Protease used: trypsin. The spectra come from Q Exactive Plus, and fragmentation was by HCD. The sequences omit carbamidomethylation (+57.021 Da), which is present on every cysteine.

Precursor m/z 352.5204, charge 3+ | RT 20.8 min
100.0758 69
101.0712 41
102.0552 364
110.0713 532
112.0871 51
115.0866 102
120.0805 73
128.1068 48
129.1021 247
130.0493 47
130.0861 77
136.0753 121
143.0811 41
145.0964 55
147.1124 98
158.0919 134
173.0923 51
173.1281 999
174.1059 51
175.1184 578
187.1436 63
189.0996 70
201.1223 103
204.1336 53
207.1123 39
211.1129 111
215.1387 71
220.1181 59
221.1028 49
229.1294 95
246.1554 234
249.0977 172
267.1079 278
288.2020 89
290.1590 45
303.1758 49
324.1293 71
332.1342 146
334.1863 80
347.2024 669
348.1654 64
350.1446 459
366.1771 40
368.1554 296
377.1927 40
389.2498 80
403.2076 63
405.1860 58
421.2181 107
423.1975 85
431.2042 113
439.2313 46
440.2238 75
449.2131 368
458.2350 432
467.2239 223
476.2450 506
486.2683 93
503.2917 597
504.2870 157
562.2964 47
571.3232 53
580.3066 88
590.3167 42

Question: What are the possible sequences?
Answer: EHTVLETAR
Assignment confidence: 99%

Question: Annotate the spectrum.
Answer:
y_1: 175.12
y_2: 246.16
y_3: 347.20
y_3++: 174.11
y_4: 476.25
b_2: 267.11
b_3: 368.16
b_4: 467.22
b_5: 580.31
y_1-NH3: 158.09
y_2-NH3: 229.13
y_4-H2O: 458.24
y_5-H2O: 571.32
b_2-H2O: 249.10
b_3-H2O: 350.14
b_4-H2O: 449.21
b_5-H2O: 562.30
a_1: 102.06
a_4: 439.23
TA-CO internal: 145.10
TA internal: 173.09
TV-CO internal: 173.13
TV internal: 201.12
imm. H: 110.07
imm. R-NH3: 112.09

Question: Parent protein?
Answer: Aldehyde dehydrogenase domain-containing protein (AXG93_3217s1330, A0A176VWI3), residues 129 to 137.